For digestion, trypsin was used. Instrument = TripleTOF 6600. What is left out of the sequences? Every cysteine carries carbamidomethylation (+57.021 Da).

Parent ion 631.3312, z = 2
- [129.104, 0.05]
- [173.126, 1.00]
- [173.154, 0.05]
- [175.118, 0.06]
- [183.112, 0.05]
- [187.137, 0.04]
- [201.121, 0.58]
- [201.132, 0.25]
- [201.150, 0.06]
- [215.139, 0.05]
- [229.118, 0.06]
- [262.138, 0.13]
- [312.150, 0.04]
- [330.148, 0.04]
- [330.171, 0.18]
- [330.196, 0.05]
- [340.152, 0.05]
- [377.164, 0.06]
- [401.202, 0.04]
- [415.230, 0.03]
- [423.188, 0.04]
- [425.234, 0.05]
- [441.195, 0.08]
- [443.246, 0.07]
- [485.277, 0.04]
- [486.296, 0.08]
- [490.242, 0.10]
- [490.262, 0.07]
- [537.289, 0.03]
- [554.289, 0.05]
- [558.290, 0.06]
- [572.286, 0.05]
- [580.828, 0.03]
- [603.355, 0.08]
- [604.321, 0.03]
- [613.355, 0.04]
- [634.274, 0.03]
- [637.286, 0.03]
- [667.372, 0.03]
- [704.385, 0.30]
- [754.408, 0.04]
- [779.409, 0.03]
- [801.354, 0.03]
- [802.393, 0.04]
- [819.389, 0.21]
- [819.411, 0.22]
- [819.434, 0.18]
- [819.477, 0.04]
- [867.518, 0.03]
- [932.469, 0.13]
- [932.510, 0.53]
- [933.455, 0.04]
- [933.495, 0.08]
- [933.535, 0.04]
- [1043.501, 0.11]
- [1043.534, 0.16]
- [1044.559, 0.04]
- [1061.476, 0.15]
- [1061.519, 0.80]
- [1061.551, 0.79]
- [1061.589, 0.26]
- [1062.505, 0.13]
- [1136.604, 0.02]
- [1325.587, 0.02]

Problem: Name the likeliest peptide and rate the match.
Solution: TVELDTLLDDK - very strong

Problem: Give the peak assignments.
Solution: 262.138 y(2) | 377.164 y(3) | 490.242 y(4) | 704.385 y(6) | 819.411 y(7) | 932.510 y(8) | 1061.551 y(9) | 201.121 b(2) | 330.171 b(3) | 443.246 b(4) | 802.393 y(7)-NH3 | 401.202 y(7)-H2O++ | 1043.534 y(9)-H2O | 572.286 y(10)-NH3++ | 183.112 b(2)-H2O | 312.150 b(3)-H2O | 425.234 b(4)-H2O | 754.408 b(7)-H2O | 173.126 a(2) | 215.139 internal TL | 229.118 internal VE

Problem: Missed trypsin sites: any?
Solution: Zero.

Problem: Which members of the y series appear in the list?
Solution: y2, y3, y4, y6, y7, y8 and y9.